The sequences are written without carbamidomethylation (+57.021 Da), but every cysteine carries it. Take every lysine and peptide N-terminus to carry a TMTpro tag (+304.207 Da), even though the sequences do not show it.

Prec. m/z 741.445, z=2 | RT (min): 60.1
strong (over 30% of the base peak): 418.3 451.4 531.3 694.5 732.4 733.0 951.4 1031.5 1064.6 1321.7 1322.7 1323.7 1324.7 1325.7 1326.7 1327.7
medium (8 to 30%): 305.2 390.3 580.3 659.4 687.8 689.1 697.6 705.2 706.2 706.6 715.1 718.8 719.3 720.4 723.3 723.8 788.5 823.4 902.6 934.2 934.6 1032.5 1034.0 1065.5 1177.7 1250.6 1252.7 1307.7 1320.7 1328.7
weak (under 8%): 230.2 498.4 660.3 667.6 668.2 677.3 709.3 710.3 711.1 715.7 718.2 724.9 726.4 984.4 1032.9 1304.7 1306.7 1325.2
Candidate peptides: {"LLQENEK": "99%"}
Modified residues: only the fixed ones
Molecular formula: C53[13C]14H114N12[15N]4O20
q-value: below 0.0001
Protein match: Isoleucine--tRNA ligase (ileS, A0A291Q6K4)
Protein's organism: Streptomyces formicae
Measured neutral mass: 1480.875 Da
Order not shown by the fragments: none
What each peak is: 451.4 [y1]; 580.3 [y2]; 694.5 [y3]; 823.4 [y4]; 951.4 [y5]; 1064.6 [y6]; 418.3 [b1]; 531.3 [b2]; 659.4 [b3]; 788.5 [b4]; 902.6 [b5]; 1031.5 [b6]; 677.3 [y3-NH3]; 934.6 [y5-NH3]; 390.3 [a1]; 732.4 [p-H2O(2+)]; 660.3 [b3 iso1]; 1032.5 [b6 iso1]; 1065.5 [y6 iso1]

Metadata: Sample species: Streptomyces formicae. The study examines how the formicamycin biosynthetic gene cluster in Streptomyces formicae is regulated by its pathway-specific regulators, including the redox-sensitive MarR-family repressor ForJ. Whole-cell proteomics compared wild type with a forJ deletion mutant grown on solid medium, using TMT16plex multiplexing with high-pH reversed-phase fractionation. Recorded for this sample: material: whole-cell biomass; medium: SFM agar; time: 5 days growth. For digestion, trypsin was used. MS2 spectra: CID, acquired on Orbitrap Eclipse. Fragment tolerance: 0.5 m/z.